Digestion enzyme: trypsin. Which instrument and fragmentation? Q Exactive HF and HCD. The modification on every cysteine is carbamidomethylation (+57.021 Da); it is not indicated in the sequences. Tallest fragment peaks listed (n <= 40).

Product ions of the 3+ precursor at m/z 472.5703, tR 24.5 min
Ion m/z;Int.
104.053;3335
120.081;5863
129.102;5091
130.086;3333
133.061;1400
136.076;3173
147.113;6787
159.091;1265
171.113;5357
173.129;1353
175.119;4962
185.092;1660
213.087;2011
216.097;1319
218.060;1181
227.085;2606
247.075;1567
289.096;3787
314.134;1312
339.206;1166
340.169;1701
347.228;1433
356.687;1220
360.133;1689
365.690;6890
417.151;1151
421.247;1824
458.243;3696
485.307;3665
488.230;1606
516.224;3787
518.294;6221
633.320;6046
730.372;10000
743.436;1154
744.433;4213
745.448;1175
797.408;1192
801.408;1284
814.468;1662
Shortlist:
#1 CGAAVGVAPDTIER, 0.99
Modifications: only the fixed ones
Elemental formula: C58H98N18O21S
Calculated monoisotopic mass: 1414.6875 Da
Bond coverage: 9 of 13
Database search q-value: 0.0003
Neutral mass: 1414.689 Da
Residues whose order the peaks leave open: C1-G2, V5-G6, T11-E13
Peak annotations: 175.119 y1 | 218.060 b2 | 289.096 b3 | 314.134 internal PDT | 356.687 y6-H2O 2+ | 360.133 b4 | 365.690 y6 2+ | 488.230 a6 | 516.224 b6 | 518.294 y4 | 633.320 y5 | 730.372 y6 | 801.408 y7